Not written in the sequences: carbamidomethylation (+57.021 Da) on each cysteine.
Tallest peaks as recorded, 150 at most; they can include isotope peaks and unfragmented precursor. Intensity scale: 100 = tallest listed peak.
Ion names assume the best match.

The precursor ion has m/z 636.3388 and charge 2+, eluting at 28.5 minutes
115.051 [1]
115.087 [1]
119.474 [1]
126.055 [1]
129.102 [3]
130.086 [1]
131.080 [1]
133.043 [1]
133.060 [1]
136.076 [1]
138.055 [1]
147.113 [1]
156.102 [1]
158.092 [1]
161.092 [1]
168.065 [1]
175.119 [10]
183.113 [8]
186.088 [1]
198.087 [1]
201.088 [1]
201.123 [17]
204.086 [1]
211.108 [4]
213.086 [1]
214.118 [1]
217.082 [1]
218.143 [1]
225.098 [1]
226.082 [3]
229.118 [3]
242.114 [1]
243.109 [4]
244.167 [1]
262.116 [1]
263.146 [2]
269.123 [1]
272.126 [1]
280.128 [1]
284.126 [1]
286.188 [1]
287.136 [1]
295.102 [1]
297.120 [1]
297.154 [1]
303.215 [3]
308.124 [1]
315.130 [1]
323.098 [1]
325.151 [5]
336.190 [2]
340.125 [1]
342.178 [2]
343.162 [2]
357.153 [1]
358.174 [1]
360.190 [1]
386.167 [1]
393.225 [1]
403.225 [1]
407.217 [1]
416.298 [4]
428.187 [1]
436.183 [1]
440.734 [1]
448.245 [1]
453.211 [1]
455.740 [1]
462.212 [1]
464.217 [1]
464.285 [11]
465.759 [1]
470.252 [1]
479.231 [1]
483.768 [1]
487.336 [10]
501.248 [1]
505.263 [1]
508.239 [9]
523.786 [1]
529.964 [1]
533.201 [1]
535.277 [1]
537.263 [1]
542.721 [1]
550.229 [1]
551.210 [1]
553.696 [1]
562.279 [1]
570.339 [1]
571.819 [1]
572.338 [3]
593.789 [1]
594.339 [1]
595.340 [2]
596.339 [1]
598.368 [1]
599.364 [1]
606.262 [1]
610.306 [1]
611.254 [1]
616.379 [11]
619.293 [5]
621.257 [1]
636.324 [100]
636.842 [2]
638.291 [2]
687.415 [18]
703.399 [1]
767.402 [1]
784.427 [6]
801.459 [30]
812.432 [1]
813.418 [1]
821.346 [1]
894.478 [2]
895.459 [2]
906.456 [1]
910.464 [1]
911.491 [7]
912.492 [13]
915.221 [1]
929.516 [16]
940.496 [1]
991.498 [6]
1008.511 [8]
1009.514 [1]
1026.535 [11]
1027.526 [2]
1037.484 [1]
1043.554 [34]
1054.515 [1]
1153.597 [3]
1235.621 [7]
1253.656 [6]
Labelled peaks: 175.119: y1, 303.215: y2, 416.298: y3, 487.336: y4, 616.379: y5, 687.415: y6, 801.459: y7, 929.516: y8, 1043.554: y9, 571.819: y10 2+, 229.118: b2, 343.162: b3, 158.092: y1-NH3, 286.188: y2-NH3, 598.368: y5-H2O, 784.427: y7-NH3, 912.492: y8-NH3, 1026.535: y9-NH3, 211.108: b2-H2O, 325.151: b3-H2O, 453.211: b4-H2O, 638.291: b6-H2O, 201.123: a2, 186.088: int NA, 201.088: int AE, 214.118: int VN, 243.109: int NQ, 272.126: int AEA, 297.120: int NAE-H2O, 315.130: int NAE, 342.178: int VNQ, 357.153: int NQN, 386.167: int NAEA, 428.187: int NQNA
Best match: EVNQNAEALKR
ID confidence: very strong
Formula: C52H90N18O19 | Theoretical neutral mass: 1270.6630 Da | Share of listed intensity explained: 46% | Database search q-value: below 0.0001 | Order not shown by the fragments: none

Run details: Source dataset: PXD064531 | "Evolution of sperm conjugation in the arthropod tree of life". Recorded for this sample: organism: Cuerna striata; material: spermatostyles (pooled from several males); extract: SDS-PAGE gel slice, in-gel tryptic digest; fraction: gel slice 2. Digestion enzyme: trypsin. Run on Orbitrap Fusion Lumos.